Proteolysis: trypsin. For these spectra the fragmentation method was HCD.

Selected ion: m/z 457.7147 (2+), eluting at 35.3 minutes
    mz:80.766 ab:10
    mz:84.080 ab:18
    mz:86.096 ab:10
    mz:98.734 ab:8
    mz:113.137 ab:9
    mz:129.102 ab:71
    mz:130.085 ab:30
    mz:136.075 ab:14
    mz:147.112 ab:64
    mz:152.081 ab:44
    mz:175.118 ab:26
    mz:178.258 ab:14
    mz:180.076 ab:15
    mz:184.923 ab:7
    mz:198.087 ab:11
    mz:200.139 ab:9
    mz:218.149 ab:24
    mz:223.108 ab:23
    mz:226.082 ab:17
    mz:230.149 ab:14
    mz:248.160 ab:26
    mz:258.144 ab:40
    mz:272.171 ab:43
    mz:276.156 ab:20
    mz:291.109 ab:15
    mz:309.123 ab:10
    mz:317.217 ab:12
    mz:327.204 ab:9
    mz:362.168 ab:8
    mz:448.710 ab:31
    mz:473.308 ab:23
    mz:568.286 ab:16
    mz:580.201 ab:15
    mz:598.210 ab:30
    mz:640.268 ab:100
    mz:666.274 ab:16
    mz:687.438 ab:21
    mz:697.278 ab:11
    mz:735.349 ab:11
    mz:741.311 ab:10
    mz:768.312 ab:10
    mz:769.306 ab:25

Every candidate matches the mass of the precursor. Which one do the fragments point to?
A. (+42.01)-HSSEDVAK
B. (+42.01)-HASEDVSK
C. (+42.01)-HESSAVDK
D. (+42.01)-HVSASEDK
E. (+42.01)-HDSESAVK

A, peptide (+42.01)-HSSEDVAK. Ion matches (b and y): 8 for A, 4 for B, 5 for C, 4 for D and 6 for E.

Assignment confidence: 0.90
Marked peaks:
- y1-H2O, 129.102
- y1, 147.112
- a1, 152.081
- precursor-H2O^2+, 448.710
- y1-NH3, 130.085
- b5, 598.210
- y2, 218.149
- immonium K-NH3, 84.080
- b1, 180.076
- b5-H2O, 580.201
- y3, 317.217
- y7, 735.349
- b6, 697.278
- b7, 768.312
- y2-H2O, 200.139